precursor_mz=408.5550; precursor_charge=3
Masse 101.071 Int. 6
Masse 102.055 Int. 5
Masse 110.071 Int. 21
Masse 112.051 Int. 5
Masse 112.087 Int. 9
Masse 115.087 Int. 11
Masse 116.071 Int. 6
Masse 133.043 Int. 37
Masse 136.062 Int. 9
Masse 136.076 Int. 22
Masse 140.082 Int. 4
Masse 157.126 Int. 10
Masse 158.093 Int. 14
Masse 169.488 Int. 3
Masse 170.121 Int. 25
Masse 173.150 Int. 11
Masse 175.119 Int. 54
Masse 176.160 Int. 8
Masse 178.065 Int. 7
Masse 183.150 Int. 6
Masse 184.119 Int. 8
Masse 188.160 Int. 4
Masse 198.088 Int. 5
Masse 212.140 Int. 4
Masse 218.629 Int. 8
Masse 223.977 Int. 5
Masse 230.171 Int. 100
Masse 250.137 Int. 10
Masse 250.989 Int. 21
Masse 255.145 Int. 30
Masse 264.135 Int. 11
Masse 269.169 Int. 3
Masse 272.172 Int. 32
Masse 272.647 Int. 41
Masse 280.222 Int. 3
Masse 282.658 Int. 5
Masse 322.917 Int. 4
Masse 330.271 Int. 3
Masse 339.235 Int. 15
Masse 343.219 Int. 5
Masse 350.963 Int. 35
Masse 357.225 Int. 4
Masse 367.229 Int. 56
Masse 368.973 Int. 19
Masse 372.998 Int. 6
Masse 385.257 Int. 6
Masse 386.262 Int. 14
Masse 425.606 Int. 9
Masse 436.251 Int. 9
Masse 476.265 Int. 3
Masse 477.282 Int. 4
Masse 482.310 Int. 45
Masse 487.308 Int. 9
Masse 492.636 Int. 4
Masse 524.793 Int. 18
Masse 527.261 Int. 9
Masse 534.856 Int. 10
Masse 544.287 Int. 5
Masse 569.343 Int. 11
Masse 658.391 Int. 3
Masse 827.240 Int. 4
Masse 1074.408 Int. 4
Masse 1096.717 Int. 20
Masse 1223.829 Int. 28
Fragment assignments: 101.071 is Q immonium | 110.071 is H immonium | 112.087 is R-17 immonium | 133.043 is C(cam) immonium | 158.093 is y1-17 | 175.119 is y1 | 184.119 is b1^2+ | 230.171 is cleaved tag | 255.145 is y2-17 | 264.135 is b2^2+ | 272.172 is y2 | 339.235 is a1 | 367.229 is b1 | 385.257 is y3 | 482.310 is y4 | 527.261 is b2 | 569.343 is y5
Suggested sequence: (tmt)-HC(cam)QSPLPR (99%)
Modifications: a TMT 6/10/11-plex tag on the N-terminus and carbamidomethylation on C2 | Elemental formula: C49[13C]4H87N16[15N]O14S | Precursor error: -1.0 ppm | Share of listed intensity explained: 50% | Backbone bonds with an ion: 7 of 7 | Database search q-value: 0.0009 | Protein match: Fanconi anemia group A protein (FANCA, O15360) | Protein positions: 1188-1195 | Species: Homo sapiens

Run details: The specimen is from Homo sapiens. Human iPSC-derived alveolar epithelial type 2 cells (iAEC2s) engineered with a doxycycline-inducible oncogenic KRAS G12D cassette were used to model the earliest events of lung adenocarcinoma initiation. Dox-exposed and vehicle-exposed cells were compared by TMT-labelled deep proteomics and phosphoproteomics; all eight samples were pooled in one TMT set, so every run holds both conditions. Sample conditions: strain: iPSC line with NKX2-1 GFP and SFTPC tdTomato reporters; material: iPSC-derived alveolar epithelial type 2 cells; genotype: doxycycline-inducible KRAS G12D in AAVS1; extract: whole proteome; tmt mix: doxycycline vs vehicle. Proteolytic enzyme: trypsin. Tandem mass spectra were obtained on Q Exactive HF-X. Multiply charged fragments may be listed at their singly charged m/z, since the data were charge-deconvoluted.